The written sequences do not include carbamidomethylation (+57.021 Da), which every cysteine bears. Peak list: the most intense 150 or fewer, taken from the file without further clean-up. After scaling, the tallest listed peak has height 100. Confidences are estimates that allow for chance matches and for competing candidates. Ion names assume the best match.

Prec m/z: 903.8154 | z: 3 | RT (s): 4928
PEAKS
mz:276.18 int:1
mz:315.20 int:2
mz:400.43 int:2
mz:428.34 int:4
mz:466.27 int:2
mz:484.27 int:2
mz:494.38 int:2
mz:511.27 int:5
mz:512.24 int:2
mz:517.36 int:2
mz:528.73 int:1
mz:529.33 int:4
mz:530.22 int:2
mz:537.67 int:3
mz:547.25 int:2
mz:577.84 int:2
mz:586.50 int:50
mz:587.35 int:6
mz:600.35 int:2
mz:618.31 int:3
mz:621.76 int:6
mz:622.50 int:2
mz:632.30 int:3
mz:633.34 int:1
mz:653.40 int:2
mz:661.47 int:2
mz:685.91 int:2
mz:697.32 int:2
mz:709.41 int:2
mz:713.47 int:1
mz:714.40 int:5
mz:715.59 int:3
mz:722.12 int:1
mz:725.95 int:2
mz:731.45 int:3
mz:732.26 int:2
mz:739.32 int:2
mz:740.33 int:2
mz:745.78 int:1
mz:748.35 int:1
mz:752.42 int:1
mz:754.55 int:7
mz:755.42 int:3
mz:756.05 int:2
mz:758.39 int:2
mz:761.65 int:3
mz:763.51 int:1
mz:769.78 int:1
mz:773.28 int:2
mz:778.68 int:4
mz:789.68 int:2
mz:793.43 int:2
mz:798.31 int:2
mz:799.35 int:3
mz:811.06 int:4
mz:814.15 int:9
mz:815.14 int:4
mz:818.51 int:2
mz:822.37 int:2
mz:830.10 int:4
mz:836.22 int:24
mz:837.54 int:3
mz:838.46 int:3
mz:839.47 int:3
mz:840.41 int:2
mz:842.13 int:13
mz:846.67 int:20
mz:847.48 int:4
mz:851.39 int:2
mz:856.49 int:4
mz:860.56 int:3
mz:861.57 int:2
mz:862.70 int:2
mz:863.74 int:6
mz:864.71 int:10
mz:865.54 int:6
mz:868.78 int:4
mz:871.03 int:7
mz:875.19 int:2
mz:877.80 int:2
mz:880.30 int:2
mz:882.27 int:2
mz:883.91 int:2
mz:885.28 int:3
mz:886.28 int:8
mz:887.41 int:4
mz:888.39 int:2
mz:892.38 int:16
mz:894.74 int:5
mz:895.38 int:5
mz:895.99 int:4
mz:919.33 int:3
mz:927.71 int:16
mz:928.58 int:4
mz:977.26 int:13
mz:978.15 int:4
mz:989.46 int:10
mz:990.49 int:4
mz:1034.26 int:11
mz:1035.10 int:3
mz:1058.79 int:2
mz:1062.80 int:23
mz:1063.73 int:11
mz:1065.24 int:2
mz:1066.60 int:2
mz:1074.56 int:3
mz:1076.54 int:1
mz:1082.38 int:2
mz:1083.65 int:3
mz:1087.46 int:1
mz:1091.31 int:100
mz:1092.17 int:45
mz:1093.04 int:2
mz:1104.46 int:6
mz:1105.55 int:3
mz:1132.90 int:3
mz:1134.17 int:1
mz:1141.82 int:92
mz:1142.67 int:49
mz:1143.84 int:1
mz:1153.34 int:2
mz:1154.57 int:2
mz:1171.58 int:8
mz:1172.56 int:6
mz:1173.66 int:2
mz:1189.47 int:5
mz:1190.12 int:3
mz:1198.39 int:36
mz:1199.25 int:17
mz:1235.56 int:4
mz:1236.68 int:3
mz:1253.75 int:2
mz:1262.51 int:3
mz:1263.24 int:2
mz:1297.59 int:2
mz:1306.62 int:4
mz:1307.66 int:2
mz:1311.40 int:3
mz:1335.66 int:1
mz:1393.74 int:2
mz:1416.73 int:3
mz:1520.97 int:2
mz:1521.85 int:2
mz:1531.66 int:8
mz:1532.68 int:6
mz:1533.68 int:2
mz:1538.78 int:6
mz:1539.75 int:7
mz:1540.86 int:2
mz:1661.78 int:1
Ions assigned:
632.30 y_5
864.71 y_7 +TM
1074.56 y_9 +PL
1171.58 y_10 +P
714.40 y_14^2+
778.68 y_15^2+ +Q
814.15 y_16^2+ +A
863.74 y_17^2+ +V
927.71 y_18^2+ +Q
977.26 y_19^2+ +V
1034.26 y_20^2+ +N
1062.80 y_21^2+ +G
1091.31 y_22^2+ +G
1141.82 y_23^2+ +T
1198.39 y_24^2+ +L
842.13 y_25^3+ +Q
428.34 b_4
529.33 b_5 +T
856.49 b_9
1083.65 b_11 +QV
846.67 y_7-H2O
839.47 b_9-NH3
1066.60 b_11-NH3
586.50 b_6 or y_10^2+
836.22 y_25-H2O^3+ or y_25-NH3^3+
530.22 b_5 13C
633.34 y_5 13C
840.41 b_9-NH3 13C
865.54 y_7 13C
1172.56 y_10 13C
Best candidate: VSQLTGGNVQVAQGGAAPPLTMDTIKR
Match confidence: firm
Modified residues: none
Monoisotopic mass: 2708.4279 Da
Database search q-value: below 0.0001
Residues whose order the peaks leave open: V1-S2, G14-A17, P19-L20, T21-M22, D23-R27

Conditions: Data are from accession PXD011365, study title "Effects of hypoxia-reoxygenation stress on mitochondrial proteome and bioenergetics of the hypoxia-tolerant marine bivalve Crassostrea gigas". The sample under study is from Magallana gigas. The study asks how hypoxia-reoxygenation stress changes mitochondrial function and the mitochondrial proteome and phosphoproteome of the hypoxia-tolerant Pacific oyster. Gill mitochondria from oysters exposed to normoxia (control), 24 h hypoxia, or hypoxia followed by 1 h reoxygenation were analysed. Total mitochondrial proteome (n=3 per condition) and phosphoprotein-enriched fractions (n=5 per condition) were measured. The sample: material: gill mitochondria; extract: phosphoprotein-enriched mitochondrial proteins. Proteins were subjected to digestion with trypsin. Precursor fragmentation: CID. Fragments were measured at unit resolution, so match them within 0.5 m/z.